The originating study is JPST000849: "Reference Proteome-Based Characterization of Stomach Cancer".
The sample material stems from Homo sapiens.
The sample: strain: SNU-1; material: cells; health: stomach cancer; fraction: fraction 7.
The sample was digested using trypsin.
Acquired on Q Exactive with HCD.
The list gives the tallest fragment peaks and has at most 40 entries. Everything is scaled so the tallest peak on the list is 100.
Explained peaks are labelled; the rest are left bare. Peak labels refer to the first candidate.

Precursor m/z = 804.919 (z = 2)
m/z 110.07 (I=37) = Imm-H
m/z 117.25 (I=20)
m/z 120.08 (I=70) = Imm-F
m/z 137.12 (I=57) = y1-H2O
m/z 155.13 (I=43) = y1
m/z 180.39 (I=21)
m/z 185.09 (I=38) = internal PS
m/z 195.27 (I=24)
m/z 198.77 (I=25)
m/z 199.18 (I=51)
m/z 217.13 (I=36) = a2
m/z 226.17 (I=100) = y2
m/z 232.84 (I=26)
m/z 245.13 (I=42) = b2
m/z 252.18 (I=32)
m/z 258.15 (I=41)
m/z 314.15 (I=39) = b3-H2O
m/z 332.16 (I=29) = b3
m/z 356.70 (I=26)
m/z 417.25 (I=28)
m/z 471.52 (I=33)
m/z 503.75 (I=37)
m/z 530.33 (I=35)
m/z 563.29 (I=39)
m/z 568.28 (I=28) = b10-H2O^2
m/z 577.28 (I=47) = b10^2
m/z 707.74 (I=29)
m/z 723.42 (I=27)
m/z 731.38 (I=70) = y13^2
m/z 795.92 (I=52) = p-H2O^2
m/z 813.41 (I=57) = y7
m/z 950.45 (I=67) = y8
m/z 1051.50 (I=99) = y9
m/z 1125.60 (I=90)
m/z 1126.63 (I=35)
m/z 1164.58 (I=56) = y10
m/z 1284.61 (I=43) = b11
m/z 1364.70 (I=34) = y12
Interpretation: FPSLLTHNENMVAK[+8.0142]
Confidence in the match: 99%
Calculated monoisotopic mass: 1607.8221 Da | Protein: Large ribosomal subunit protein uL1 (RPL10A, P62906) | Residues: 134-147